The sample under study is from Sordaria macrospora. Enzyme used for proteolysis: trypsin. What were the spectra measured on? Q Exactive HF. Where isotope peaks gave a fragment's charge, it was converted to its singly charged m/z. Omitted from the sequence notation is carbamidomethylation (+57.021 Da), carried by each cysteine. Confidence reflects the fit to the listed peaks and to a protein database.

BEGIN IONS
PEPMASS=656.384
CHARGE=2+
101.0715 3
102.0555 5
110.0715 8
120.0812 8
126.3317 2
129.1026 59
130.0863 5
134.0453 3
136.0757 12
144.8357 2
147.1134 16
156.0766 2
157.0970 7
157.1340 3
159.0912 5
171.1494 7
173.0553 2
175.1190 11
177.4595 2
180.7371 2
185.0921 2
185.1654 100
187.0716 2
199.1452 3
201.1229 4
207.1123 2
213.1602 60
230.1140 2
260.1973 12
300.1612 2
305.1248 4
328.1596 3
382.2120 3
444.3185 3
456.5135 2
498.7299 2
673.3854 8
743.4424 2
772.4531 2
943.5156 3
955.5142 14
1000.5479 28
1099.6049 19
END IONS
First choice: IVVGGNVNDAILK
Chance of being right: 99%
Chemical formula: C58H102N16O18 | Matched intensity: 76% | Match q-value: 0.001 | Protein match: DJ-1/PfpI domain-containing protein (SMACR_00892, A0A8S8ZPG9) | Residues: 89-101 | Organism: Sordaria macrospora | Neutral mass: 1310.753 Da | Order taken from the database: I1-V2, G5-N6, N8-D9, A10-I11
Ions assigned:
129.1026	y1-H2O
130.0863	y1-NH3
147.1134	y1
157.0970	int(VG)
171.1494	int(VV-CO)
185.1654	a2
187.0716	int(DA)
199.1452	int(VV)
213.1602	b2
260.1973	y2
328.1596	int(NVN)
444.3185	y4
673.3854	y6
772.4531	y7
943.5156	y9
1000.5479	y10
1099.6049	y11